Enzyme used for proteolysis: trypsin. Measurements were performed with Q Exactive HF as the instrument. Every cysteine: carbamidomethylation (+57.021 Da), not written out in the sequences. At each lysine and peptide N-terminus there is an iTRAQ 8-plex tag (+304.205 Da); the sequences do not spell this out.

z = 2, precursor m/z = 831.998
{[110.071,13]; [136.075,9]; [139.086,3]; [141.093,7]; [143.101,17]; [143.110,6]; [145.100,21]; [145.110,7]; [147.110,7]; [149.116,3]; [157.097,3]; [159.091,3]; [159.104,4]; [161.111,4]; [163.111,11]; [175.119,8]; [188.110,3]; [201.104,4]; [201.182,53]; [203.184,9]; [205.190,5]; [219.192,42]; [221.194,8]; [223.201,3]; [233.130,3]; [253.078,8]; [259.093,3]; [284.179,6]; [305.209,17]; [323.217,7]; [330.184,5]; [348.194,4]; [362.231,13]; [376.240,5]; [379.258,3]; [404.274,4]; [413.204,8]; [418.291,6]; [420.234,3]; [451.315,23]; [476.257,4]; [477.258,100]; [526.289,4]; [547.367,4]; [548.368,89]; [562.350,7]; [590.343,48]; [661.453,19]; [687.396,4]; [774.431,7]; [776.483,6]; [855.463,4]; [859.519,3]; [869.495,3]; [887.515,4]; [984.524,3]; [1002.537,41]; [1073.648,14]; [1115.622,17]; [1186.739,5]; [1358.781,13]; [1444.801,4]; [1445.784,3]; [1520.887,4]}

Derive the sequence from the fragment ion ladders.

At charge 2+, a precursor m/z of 831.998 gives a neutral mass of 1661.981 Da.

Here is the y series, read from the C-terminus and starting from water plus a proton (19.018):
y1 451.315: +432.297 = K(+304.21)
y2 548.368: +97.053 = P
y3 661.453: +113.085 = L/I
y4 776.483: +115.030 = D
y(n) 1073.648: +297.165 = a gap of unknown composition
y(n) 1186.739: +113.091 = L/I
Delta (MH+ - last y): 476.25 = a gap that may be D + G, after taking off the terminal +304.21 (this step gives no order)

b-ion series, N-terminus onward, starting at 1.007 (a proton):
b1 362.231: +361.224 = G with the terminal +304.21
b2 477.258: +115.027 = D
b3 590.343: +113.085 = L/I
b4 687.396: +97.053 = P
b5 774.431: +87.035 = S
b6 887.515: +113.084 = L/I
b7 1002.537: +115.022 = D
b8 1115.622: +113.085 = L/I
Spacing between the final b ion and MH+ minus water: 529.36 = a gap that may be K(+304.21) + P (this step gives no order)

The matched peptide is GDLPSIDIPK, calculated mass 1661.981 Da. The steps do not tell L from I, so the letters chosen there are not shown by the ladders.

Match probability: 99%
Fragment assignments: 305.209 intact tag; 362.231 b_1; 413.204 internal DLPS; 451.315 y_1; 477.258 b_2; 526.289 internal PSIDI; 548.368 y_2; 562.350 a_3; 590.343 b_3; 661.453 y_3; 687.396 b_4; 774.431 b_5; 776.483 y_4; 859.519 a_6; 869.495 b_6-H2O; 887.515 b_6; 984.524 b_7-H2O; 1002.537 b_7; 1073.648 y_7; 1115.622 b_8; 1186.739 y_8